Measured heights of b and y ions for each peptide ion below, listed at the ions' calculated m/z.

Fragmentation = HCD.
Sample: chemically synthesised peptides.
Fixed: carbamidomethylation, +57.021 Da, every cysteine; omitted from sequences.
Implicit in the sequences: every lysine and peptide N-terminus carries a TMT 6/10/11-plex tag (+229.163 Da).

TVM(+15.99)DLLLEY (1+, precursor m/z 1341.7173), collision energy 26
[331.2179, 60] "b(1)"
[430.2863, 150] "b(2)"
[577.3217, 90] "b(3)"
[692.3486, 480] "b(4)"
[805.4327, 450] "b(5)"
[912.4383, 10] "y(7)"
[918.5168, 919] "b(6)"
[1031.6008, 889] "b(7)"
[1160.6434, 999] "b(8)"

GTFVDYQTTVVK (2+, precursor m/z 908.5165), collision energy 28
[287.1917, 100] "b(1)"
[376.2757, 999] "y(1)"
[388.2393, 140] "b(2)"
[475.3441, 569] "y(2)"
[535.3077, 180] "b(3)"
[574.4125, 160] "y(3)"
[634.3762, 290] "b(4)"
[675.4603, 180] "y(4)"
[749.4031, 989] "b(5)"
[776.5079, 220] "y(5)"
[904.5665, 150] "y(6)"
[912.4664, 170] "b(6)"
[1040.5250, 190] "b(7)"
[1067.6299, 539] "y(7)"
[1141.5728, 90] "b(8)"
[1182.6567, 250] "y(8)"
[1242.6204, 110] "b(9)"
[1281.7252, 80] "y(9)"
[1341.6888, 200] "b(10)"
[1428.7936, 90] "y(10)"
[1440.7572, 220] "b(11)"

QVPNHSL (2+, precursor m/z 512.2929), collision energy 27
[110.0706, 220] "immonium H"
[132.1019, 20] "y(1)"
[219.1339, 90] "y(2)"
[356.1928, 110] "y(3)"
[403.2296, 739] "b(5)²⁺"
[446.7455, 999] "b(6)²⁺"
[457.2972, 180] "b(2)"
[567.2885, 80] "y(5)"
[668.3929, 400] "b(4)"
[805.4518, 70] "b(5)"

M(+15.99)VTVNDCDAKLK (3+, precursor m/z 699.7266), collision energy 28
[376.2757, 130] "y(1)"
[377.2056, 100] "b(1)"
[423.8125, 50] "y(3)²⁺"
[459.3311, 999] "y(4)²⁺"
[476.2740, 50] "b(2)"
[489.3598, 80] "y(2)"
[516.8445, 40] "y(5)²⁺"
[577.3217, 30] "b(3)"
[596.8599, 539] "y(6)²⁺"
[654.3733, 20] "y(7)²⁺"
[676.3901, 50] "b(4)"
[711.3948, 60] "y(8)²⁺"
[760.9290, 120] "y(9)²⁺"
[804.9099, 30] "b(10)²⁺"
[811.4528, 130] "y(10)²⁺"
[846.6177, 20] "y(3)"
[860.9870, 130] "y(11)²⁺"
[905.4600, 80] "b(6)"
[917.6548, 20] "y(4)"
[1180.5176, 70] "b(8)"

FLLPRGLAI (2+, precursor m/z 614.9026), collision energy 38
[132.1019, 140] "y(1)"
[203.1390, 250] "y(2)"
[377.2386, 450] "b(1)"
[428.7840, 310] "b(5)²⁺"
[457.2947, 60] "b(6)²⁺"
[490.3227, 450] "b(2)"
[513.8367, 90] "b(7)²⁺"
[529.3456, 30] "y(5)"
[549.3553, 150] "b(8)²⁺"
[603.4067, 999] "b(3)"
[626.3984, 310] "y(6)"
[739.4825, 200] "y(7)"
[852.5665, 250] "y(8)"

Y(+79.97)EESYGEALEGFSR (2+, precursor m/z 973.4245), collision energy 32
[175.1190, 599] "y(1)"
[262.1510, 70] "y(2)"
[466.2408, 999] "y(4)"
[473.1999, 310] "b(1)"
[595.2834, 190] "y(5)"
[602.2424, 220] "b(2)"
[708.3675, 170] "y(6)"
[731.2850, 340] "b(3)"
[779.4046, 390] "y(7)"
[818.3171, 170] "b(4)"
[908.4472, 100] "y(8)"
[965.4687, 519] "y(9)"
[981.3804, 180] "b(5)"
[1038.4019, 110] "b(6)"
[1128.5320, 180] "y(10)"
[1167.4445, 290] "b(7)"
[1215.5641, 320] "y(11)"
[1238.4816, 240] "b(8)"
[1344.6067, 150] "y(12)"
[1351.5657, 140] "b(9)"
[1473.6492, 190] "y(13)"
[1480.6083, 270] "b(10)"

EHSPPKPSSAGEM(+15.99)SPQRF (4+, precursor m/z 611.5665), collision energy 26
[248.6395, 88] "b(2)²⁺"
[274.1530, 206] "y(4)²⁺"
[292.1555, 323] "b(3)²⁺"
[317.6690, 88] "y(5)²⁺"
[322.1874, 88] "y(2)"
[340.6819, 88] "b(4)²⁺"
[378.8939, 264] "b(6)³⁺"
[391.1867, 176] "y(6)²⁺"
[440.2555, 88] "b(8)³⁺"
[450.2459, 29] "y(3)"
[455.7080, 29] "y(7)²⁺"
[469.2662, 88] "b(9)³⁺"
[484.2187, 88] "y(8)²⁺"
[492.9452, 264] "b(10)³⁺"
[496.2717, 206] "b(2)"
[511.9524, 206] "b(11)³⁺"
[519.7373, 29] "y(9)²⁺"
[547.2987, 588] "y(4)"
[554.9666, 705] "b(12)³⁺"
[567.8372, 676] "b(6)²⁺"
[583.3038, 588] "b(3)"
[603.9784, 852] "b(13)³⁺"
[620.9874, 999] "y(15)³⁺"
[632.9891, 441] "b(14)³⁺"
[634.3307, 529] "y(5)"
[649.9980, 118] "y(16)³⁺"
[655.2957, 176] "y(12)²⁺"
[659.8796, 59] "b(8)²⁺"
[703.3956, 59] "b(9)²⁺"
[738.9142, 235] "b(10)²⁺"
[767.4249, 118] "b(11)²⁺"
[781.3661, 176] "y(6)"
[831.9462, 235] "b(12)²⁺"
[882.4510, 147] "y(14)²⁺"
[905.4639, 59] "b(13)²⁺"
[910.4088, 29] "y(7)"
[930.9774, 147] "y(15)²⁺"
[948.9799, 29] "b(14)²⁺"
[967.4302, 88] "y(8)"
[1309.5841, 29] "y(12)"

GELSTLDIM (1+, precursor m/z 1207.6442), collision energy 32
[287.1917, 30] "b(1)"
[416.2343, 190] "b(2)"
[529.3184, 170] "b(3)"
[616.3503, 200] "b(4)"
[717.3980, 220] "b(5)"
[830.4821, 150] "b(6)"
[945.5090, 999] "b(7)"
[1058.5931, 180] "b(8)"

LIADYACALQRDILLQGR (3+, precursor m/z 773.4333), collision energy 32
[175.1190, 180] "y(1)"
[232.1404, 100] "y(2)"
[343.2543, 420] "b(1)"
[360.1990, 70] "y(3)"
[456.3383, 230] "b(2)"
[473.2831, 190] "y(4)"
[485.7932, 20] "y(8)²⁺"
[527.3754, 80] "b(3)"
[549.8226, 30] "y(9)²⁺"
[586.3671, 90] "y(5)"
[641.8831, 50] "y(11)²⁺"
[642.4024, 789] "b(4)"
[699.4512, 380] "y(6)"
[721.8984, 30] "y(12)²⁺"
[752.9108, 90] "b(11)²⁺"
[757.4170, 30] "y(13)²⁺"
[805.4657, 140] "b(5)"
[810.4243, 500] "b(12)²⁺"
[814.4781, 150] "y(7)"
[838.9487, 999] "y(14)²⁺"
[866.9663, 210] "b(13)²⁺"
[876.5028, 150] "b(6)"
[896.4622, 80] "y(15)²⁺"
[923.5084, 250] "b(14)²⁺"
[931.9807, 240] "y(16)²⁺"
[980.0504, 190] "b(15)²⁺"
[988.5228, 360] "y(17)²⁺"
[1036.5334, 50] "b(7)"
[1044.0797, 90] "b(16)²⁺"
[1072.5905, 100] "b(17)²⁺"
[1107.5706, 90] "b(8)"
[1220.6547, 40] "b(9)"

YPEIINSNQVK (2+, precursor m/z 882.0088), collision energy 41
[376.2757, 929] "y(1)"
[393.2336, 999] "b(1)"
[475.3441, 340] "y(2)"
[490.2863, 40] "b(2)"
[603.4027, 130] "y(3)"
[619.3289, 869] "b(3)"
[717.4457, 140] "y(4)"
[732.4130, 380] "b(4)"
[804.4777, 120] "y(5)"
[845.4970, 130] "b(5)"
[918.5206, 150] "y(6)"
[959.5400, 90] "b(6)"
[1031.6046, 70] "y(7)"
[1046.5720, 40] "b(7)"
[1370.7841, 60] "y(10)"